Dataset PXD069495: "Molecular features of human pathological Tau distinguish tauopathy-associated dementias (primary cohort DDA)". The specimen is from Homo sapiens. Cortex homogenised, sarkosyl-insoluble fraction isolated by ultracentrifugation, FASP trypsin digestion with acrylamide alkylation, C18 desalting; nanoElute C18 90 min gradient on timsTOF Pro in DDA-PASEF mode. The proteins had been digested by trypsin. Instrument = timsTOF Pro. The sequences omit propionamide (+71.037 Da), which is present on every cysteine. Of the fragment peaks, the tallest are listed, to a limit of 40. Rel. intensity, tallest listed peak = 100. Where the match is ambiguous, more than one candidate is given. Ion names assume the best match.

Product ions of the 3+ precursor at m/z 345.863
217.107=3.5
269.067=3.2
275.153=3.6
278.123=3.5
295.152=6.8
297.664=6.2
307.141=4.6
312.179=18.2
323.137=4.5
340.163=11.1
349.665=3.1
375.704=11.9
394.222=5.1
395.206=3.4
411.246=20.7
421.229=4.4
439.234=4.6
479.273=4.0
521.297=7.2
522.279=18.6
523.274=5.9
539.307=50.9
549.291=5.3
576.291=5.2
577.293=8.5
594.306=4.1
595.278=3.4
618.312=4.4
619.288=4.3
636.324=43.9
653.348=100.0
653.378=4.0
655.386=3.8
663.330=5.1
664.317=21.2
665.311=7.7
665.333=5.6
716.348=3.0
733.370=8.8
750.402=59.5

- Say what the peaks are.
  312.18 = y2 +HR, 411.25 = y3 +V, 539.31 = y4 +Q, 653.35 = y5 +N, 750.40 = y6 +P, 375.70 = y6++, 295.15 = y2-NH3, 394.22 = y3-NH3, 521.30 = y4-H2O, 522.28 = y4-NH3, 636.32 = y5-NH3, 733.37 = y6-NH3, 340.16 = int. PNQ, 439.23 = int. PNQV, 576.29 = int. PNQVH

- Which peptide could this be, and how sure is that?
  ATLPNQVHR
Confidence: 0.99

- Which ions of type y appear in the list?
  y2, y3, y4, y5 and y6.